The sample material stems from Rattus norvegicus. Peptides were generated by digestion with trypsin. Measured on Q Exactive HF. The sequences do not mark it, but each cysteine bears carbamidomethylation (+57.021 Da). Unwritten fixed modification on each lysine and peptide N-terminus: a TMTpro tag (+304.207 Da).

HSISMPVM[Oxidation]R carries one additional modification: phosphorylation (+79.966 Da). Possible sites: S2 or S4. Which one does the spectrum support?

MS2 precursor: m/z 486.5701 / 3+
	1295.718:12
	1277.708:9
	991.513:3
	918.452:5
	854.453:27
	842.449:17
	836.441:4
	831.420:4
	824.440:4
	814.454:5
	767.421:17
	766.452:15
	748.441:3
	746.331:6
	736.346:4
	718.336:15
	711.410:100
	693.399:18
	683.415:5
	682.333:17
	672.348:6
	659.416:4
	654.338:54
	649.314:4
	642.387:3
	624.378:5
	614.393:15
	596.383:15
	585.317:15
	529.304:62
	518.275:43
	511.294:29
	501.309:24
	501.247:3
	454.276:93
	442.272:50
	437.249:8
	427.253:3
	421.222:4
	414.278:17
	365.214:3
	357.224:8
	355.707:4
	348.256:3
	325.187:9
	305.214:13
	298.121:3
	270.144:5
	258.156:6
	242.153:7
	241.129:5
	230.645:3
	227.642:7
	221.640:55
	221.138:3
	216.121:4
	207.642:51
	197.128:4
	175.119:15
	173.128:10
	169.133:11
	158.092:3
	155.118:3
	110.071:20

Judged by b2 at 529.304 and b3 at 642.387, the fit is to S4 and not to S2. The modification lies on S4, hence HSIS[Phospho]MPVM[Oxidation]R.

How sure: almost certain, 99%
Assignments: 110.071 [Imm-H], 158.092 [y1-17], 169.133 [int PV-28], 175.119 [y1], 197.128 [int PV], 221.640 [b1(2+)], 258.156 [y2-64], 305.214 [whole tag], 357.224 [y3-64], 414.278 [a1], 421.222 [y3], 442.272 [b1], 454.276 [y4-64], 501.247 [y4-17], 501.309 [a2], 511.294 [b2-18], 518.275 [y4], 529.304 [b2], 585.317 [y5-64], 614.393 [a3], 624.378 [b3-18], 642.387 [b3], 649.314 [y5], 711.410 [b4-98], 718.336 [y6-98], 831.420 [y7-98], 842.449 [b5-98], 918.452 [y8-98]